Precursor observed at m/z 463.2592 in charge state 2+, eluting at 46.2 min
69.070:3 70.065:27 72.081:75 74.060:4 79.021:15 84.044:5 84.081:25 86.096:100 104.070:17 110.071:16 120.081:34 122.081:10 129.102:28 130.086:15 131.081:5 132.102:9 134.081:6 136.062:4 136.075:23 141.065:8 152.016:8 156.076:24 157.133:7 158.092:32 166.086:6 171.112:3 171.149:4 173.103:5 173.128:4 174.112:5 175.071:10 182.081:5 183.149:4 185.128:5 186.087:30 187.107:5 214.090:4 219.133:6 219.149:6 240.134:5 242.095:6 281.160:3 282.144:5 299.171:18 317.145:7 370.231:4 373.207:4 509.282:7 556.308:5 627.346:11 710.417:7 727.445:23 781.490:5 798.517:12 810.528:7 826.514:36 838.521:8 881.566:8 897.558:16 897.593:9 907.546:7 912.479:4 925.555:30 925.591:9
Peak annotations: 72.081 = immonium V, 74.060 = immonium T, 86.096 = immonium L/I, 110.071 = immonium H, 156.076 = y1+, 158.092 = a2+, 186.087 = b2+, 281.160 = b3-H2O+, 282.144 = b3-NH3+, 299.171 = b3+, 373.207 = IAST internal, 556.308 = y5+, 627.346 = y6+
Candidates, best first:
  NAIASTLVH: medium
  NALASHIIS: very low
More than one sequence is compatible with the scan.

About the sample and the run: The study covers Homo sapiens and Human immunodeficiency virus 1. Recorded for this sample: strain: CD4.221-C*12:02; material: B lymphoblastoid cells; treatment: HIV-1 NL4-3 infection; genotype: virus wild type; time: 3 days post infection; extract: HLA class I peptides (W6/32 immunoprecipitation); fraction: odd fraction pool. A protease was not used on the sample before the peptides were measured. Acquisition instrument: Q Exactive HF.